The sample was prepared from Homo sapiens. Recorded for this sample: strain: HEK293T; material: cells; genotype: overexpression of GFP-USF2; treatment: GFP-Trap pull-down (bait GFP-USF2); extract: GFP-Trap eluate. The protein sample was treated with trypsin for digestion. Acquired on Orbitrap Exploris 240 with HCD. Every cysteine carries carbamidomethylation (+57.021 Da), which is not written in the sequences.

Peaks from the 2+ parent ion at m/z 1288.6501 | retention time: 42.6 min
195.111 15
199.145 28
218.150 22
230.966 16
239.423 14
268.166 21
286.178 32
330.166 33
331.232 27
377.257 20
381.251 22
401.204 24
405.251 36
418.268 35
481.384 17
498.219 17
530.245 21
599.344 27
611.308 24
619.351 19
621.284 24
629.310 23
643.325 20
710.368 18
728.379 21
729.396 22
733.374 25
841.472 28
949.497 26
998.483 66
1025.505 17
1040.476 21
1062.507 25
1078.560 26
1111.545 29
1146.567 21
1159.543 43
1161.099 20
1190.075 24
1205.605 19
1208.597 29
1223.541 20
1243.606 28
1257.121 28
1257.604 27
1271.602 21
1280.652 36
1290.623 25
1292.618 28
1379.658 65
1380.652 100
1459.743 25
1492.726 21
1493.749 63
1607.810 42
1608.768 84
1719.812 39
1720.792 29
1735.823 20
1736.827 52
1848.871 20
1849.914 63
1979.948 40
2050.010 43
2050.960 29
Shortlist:
1. VVSLEAELQDISSQESKDEASLAK 0.99
Modified residues: none
Elemental formula: C108H182N28O44
Monoisotopic mass: 2575.2865 Da
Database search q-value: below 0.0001
From protein: Unconventional myosin-XVIIIa (MYO18A, Q92614)
Location: 1516-1539
Species: Homo sapiens
Order taken from the database: L4-A6, Q9-D10, Q14-K17, D18-A20, A23-K24
Annotation:
1380.652,y13 M+1
1379.658,y13
418.268,y4
330.166,internal SLE
286.178,b3
841.472,b8
199.145,b2
1292.618,y12
599.344,b6
331.232,y3
733.374,y7
401.204,internal SLEA
381.251,b4-18
218.150,y2
1492.726,y14
728.379,b7
268.166,b3-18
1735.823,y16
1205.605,y11
710.368,b7-18